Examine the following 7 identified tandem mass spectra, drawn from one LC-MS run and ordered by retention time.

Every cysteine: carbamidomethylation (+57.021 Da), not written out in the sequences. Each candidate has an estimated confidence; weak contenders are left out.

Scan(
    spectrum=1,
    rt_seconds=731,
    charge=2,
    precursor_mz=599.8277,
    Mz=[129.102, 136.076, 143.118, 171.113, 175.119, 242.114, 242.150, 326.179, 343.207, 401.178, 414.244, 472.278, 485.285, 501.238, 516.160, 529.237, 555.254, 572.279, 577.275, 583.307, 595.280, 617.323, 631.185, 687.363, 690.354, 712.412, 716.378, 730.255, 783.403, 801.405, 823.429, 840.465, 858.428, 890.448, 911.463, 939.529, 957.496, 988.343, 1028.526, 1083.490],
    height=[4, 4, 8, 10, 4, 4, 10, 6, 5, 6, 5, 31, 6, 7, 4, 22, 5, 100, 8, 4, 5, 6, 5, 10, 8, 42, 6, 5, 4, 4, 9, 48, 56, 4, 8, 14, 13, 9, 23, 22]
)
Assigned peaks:
472.278  y4
687.363  y6 +SQ
801.405  y7 +N
858.428  y8 +G
957.496  y9 +V
1028.526  y10 +A
171.113  b2 +AV
242.150  b3 +A
129.102  y1-H2O
583.307  y5-NH3
783.403  y7-H2O
143.118  a2
Potential peptides:
* AVAVGNSQPDLK - 0.99
Mods: none | Theoretical neutral mass: 1197.6354 Da | Error: +4.6 ppm | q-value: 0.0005

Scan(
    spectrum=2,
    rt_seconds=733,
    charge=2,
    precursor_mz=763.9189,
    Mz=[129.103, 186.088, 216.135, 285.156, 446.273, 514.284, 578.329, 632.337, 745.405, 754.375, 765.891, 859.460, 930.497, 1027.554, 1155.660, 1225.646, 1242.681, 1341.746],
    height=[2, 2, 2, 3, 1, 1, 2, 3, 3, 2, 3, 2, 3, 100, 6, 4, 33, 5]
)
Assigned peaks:
446.273  y4
632.337  y6 +GE
859.460  y8 +NL
930.497  y9 +A
1027.554  y10 +P
514.284  y10++
1155.660  y11 +K
578.329  y11++
1242.681  y12 +S
1341.746  y13 +V
186.088  b2 +NA
285.156  b3 +V
1225.646  y12-NH3
216.135  internal-SK
Potential peptides:
* NAVSKPANLGEAVTR - 0.99
Mods: none | Theoretical neutral mass: 1525.8213 Da | Error: +1.3 ppm | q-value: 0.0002

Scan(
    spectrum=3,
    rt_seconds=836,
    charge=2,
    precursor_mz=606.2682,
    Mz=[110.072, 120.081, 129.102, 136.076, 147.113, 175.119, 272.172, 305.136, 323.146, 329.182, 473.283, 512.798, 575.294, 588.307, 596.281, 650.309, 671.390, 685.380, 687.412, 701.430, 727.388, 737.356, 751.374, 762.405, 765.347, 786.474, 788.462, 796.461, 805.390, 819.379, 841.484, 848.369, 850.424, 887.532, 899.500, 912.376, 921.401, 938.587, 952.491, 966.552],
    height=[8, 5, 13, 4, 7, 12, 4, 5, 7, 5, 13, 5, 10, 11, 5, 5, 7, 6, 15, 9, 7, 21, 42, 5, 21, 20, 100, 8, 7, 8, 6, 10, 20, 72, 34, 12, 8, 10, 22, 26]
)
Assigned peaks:
147.113  y1 +K
650.309  y5
765.347  y6 +D
912.376  y7 +M(ox)
129.102  y1-H2O
Potential peptides:
* EGIM(ox)DCTELK - 0.90
Mods: oxidation on M4 | Theoretical neutral mass: 1210.5210 Da | Error: +0.7 ppm | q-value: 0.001
Looks chimeric with: NAHVSGSVIGIR, charge 2, m/z 605.34; its peaks: y1 175.119, b3 323.146, y7 701.430, y8 788.462, y9 887.532

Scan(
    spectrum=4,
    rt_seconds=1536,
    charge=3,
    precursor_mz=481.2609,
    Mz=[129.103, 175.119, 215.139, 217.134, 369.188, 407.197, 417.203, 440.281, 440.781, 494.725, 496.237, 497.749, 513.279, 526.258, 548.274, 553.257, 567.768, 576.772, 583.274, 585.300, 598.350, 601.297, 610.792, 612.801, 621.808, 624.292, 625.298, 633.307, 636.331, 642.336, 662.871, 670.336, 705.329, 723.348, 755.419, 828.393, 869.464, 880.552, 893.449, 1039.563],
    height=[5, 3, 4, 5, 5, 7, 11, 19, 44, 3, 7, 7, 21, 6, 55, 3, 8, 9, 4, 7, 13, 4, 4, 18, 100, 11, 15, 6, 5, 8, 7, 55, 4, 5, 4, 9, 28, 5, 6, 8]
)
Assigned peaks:
642.336  y6
755.419  y7 +L
869.464  y9 +GG
1039.563  y11 +GL
585.300  y12-NH3++
129.103  a2
Potential peptides:
* VGVM(ox)GLGGLGHMAVK - 0.90
Mods: oxidation on M4 | Theoretical neutral mass: 1440.7581 Da | Error: +1.9 ppm | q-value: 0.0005

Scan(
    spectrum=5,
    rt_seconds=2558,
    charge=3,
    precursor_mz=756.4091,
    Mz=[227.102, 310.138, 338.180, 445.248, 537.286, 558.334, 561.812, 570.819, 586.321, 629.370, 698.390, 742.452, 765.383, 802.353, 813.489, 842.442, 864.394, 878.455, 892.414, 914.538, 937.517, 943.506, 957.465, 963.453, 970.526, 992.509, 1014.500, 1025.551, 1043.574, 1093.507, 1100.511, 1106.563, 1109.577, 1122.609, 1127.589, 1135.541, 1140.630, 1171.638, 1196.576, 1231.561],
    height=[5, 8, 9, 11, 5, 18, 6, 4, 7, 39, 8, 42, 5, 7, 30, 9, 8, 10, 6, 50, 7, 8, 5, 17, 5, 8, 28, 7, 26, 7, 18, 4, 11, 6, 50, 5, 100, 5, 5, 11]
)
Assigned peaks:
445.248  y4
558.334  y5 +L
629.370  y6 +A
742.452  y7 +L
813.489  y8 +A
914.538  y9 +T
1043.574  y10 +E
1140.630  y11 +P
570.819  y11++
1014.500  b10
1127.589  b11 +L
561.812  y11-H2O++
1109.577  b11-H2O
227.102  internal-PE
Potential peptides:
* LVTDKADVDGLPETALALAAQR - 0.90
Mods: none | Theoretical neutral mass: 2266.2169 Da | Error: -5.0 ppm | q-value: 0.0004

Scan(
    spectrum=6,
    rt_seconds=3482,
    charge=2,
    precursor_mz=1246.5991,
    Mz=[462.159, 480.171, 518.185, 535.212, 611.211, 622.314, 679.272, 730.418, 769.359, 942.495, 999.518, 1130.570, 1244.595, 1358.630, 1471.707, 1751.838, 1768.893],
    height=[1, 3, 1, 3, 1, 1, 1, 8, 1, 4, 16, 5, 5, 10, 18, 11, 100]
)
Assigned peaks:
730.418  y6
942.495  y8 +PD
999.518  y9 +G
1244.595  y11 +NM
1358.630  y12 +N
1768.893  y16
480.171  b4
611.211  b5 +M
462.159  b4-H2O
Potential peptides:
* SYNDMLPSILNNMGPDSLNQLR - 0.90
Mods: none | Theoretical neutral mass: 2491.1835 Da | Error: +0.0 ppm | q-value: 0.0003

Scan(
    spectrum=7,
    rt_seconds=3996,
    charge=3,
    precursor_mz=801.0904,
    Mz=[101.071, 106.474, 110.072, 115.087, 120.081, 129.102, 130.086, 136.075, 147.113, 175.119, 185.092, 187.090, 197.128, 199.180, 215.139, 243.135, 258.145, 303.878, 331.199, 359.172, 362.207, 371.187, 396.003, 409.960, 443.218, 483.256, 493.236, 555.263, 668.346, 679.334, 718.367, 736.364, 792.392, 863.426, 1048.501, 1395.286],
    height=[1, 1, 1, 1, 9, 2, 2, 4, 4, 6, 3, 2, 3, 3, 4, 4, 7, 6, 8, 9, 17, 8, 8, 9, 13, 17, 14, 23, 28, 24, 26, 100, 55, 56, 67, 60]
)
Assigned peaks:
147.113  y1 +K
362.207  y3 +SQ
493.236  y4 +M
792.392  y7 +LDA
863.426  y8 +A
1048.501  y10 +NA
258.145  b3 +SGL
129.102  y1-H2O
130.086  y1-NH3
101.071  Imm-Q
Potential peptides:
* SGLPMASPALLTTLNAALDAMSQK - 0.90
Mods: none | Theoretical neutral mass: 2400.2393 Da | Error: +4.2 ppm | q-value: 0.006

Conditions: The sample was sourced from Polytomella sp. SAG 198.80. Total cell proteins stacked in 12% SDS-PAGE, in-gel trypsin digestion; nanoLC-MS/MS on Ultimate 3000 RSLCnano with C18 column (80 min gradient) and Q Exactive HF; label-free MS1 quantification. The sample: strain: SAG 198.80; material: cells; medium: HAP medium with acetate (1 gC/L); time: exponential growth phase. Enzyme used for proteolysis: trypsin. The data come from Q Exactive HF.